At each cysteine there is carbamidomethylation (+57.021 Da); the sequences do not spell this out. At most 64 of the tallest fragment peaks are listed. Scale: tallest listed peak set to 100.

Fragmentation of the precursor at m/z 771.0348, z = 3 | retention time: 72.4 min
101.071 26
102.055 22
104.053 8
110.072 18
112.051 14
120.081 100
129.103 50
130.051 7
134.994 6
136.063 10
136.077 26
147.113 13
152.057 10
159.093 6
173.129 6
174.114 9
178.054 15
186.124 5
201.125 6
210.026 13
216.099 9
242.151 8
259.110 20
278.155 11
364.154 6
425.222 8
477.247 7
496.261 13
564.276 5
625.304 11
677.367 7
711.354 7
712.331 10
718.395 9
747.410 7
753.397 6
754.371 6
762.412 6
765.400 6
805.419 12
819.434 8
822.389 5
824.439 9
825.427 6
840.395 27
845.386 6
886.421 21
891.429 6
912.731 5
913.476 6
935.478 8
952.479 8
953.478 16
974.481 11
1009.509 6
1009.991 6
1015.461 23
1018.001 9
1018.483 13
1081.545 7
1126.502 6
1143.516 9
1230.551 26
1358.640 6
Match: [Acetyl]-SFSGKYQLQSQENFEAFMK
Confidence in the match: very high
Error: +8.6 ppm
Matched intensity: 67%
Backbone bonds with an ion: 15 of 18
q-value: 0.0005
Protein match: Fatty acid-binding protein, liver (FABP1, P07148)
Protein's organism: Homo sapiens
Residues whose order the peaks leave open: G4-Y6, N13-F14
Annotated peaks: 120.08: immonium F; 129.10: y1-H2O; 840.40: b7; 136.08: immonium Y; 101.07: immonium Q; 1230.55: y10; 1015.46: y8; 102.06: a1; 886.42: y7; 259.11: b2-H2O; 953.48: b8; 147.11: y1; 496.26: y4; 278.16: y2; 974.48: y16^2; 625.30: y5; 712.33: b6; 216.10: int. QS; 1143.52: y9; 1018.00: y17^2; 425.22: y3; 242.15: int. QL; 935.48: b8-H2O; 104.05: immonium M; 130.05: b1; 477.25: b8^2; 1081.55: b9; 1126.50: y9-NH3; 364.15: b3; 754.37: y6-H2O; 186.12: int. GK; 822.39: b7-H2O

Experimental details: The sample is from Homo sapiens. Conditions of this sample: genotype: PCSK1 knockout. Proteolysis: trypsin. Note that the instrument was Orbitrap Exploris 480.